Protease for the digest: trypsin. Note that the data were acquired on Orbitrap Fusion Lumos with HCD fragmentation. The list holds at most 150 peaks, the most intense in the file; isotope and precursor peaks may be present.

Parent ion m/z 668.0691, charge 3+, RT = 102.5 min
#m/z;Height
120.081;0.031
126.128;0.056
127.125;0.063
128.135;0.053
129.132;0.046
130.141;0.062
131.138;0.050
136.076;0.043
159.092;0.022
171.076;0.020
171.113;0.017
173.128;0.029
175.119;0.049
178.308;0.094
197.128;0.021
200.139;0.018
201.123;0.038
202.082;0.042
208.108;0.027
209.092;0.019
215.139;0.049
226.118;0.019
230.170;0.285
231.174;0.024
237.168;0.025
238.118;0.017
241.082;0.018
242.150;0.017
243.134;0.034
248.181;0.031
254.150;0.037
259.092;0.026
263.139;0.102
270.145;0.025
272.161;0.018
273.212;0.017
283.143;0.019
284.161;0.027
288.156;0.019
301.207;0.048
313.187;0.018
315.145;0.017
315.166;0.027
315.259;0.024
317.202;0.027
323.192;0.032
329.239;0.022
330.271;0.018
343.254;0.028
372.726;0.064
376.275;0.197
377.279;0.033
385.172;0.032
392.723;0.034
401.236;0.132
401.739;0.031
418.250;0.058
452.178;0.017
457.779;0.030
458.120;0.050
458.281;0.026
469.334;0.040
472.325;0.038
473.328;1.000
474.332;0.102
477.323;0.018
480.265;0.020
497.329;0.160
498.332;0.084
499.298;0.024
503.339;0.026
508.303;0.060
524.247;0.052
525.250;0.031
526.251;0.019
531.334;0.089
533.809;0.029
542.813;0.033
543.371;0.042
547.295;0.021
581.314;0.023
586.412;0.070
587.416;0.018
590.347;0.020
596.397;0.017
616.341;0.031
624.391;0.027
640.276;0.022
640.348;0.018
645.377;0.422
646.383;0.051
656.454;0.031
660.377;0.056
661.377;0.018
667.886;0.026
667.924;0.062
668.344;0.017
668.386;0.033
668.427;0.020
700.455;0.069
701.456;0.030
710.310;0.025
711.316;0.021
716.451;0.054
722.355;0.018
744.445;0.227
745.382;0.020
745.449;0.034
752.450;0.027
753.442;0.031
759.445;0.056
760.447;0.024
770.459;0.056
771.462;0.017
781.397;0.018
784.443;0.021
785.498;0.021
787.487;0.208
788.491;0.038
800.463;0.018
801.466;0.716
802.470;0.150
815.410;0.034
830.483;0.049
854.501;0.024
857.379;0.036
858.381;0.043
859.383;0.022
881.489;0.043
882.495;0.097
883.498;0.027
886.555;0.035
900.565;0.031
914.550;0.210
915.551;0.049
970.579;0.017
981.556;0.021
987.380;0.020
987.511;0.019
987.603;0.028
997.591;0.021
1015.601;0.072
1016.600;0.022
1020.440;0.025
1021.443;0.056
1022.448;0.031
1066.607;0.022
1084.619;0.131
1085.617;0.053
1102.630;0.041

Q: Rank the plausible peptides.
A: [+229.1629]-STINVGLTSISNLPK[+229.1629]
Conf.: 99%
Other possibilities: none in contention

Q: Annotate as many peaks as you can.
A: [(126.128, "reporter"), (127.125, "reporter"), (128.135, "reporter"), (129.132, "reporter"), (130.141, "reporter"), (131.138, "reporter"), (171.113, "int(GL)"), (173.128, "int(SI-CO)"), (197.128, "int(TI-H2O)"), (201.123, "int(SI)"), (202.082, "int(SN)"), (215.139, "int(TI)"), (230.170, "tag ion"), (231.174, "tag ion M+1"), (237.168, "y2++"), (254.150, "int(GLT-H2O)"), (270.145, "int(SIS-H2O)"), (272.161, "int(GLT)"), (288.156, "int(SIS)"), (315.166, "int(ISN)"), (317.202, "b1"), (376.275, "y1"), (377.279, "y1 M+1"), (418.250, "b2"), (473.328, "y2"), (474.332, "y2 M+1"), (503.339, "a3"), (531.334, "b3"), (586.412, "y3"), (587.416, "y3 M+1"), (645.377, "b4"), (646.383, "b4 M+1"), (700.455, "y4"), (701.456, "y4 M+1"), (716.451, "a5"), (744.445, "b5"), (745.449, "b5 M+1"), (770.459, "y5-NH3"), (771.462, "y5-NH3 M+1"), (784.443, "b6-NH3"), (787.487, "y5"), (788.491, "y5 M+1"), (801.466, "b6"), (802.470, "b6 M+1"), (886.555, "a7"), (900.565, "y6"), (914.550, "b7"), (915.551, "b7 M+1"), (970.579, "y7-NH3"), (987.603, "y7"), (997.591, "b8-H2O"), (1015.601, "b8"), (1016.600, "b8 M+1"), (1084.619, "b9-H2O"), (1085.617, "b9-H2O M+1"), (1102.630, "b9")]

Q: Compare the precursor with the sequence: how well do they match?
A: Referenced to the computed m/z of 668.0698, the error is -1.1 ppm.

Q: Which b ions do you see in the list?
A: b1, b2, b3, b4, b5, b6, b7, b8 and b9.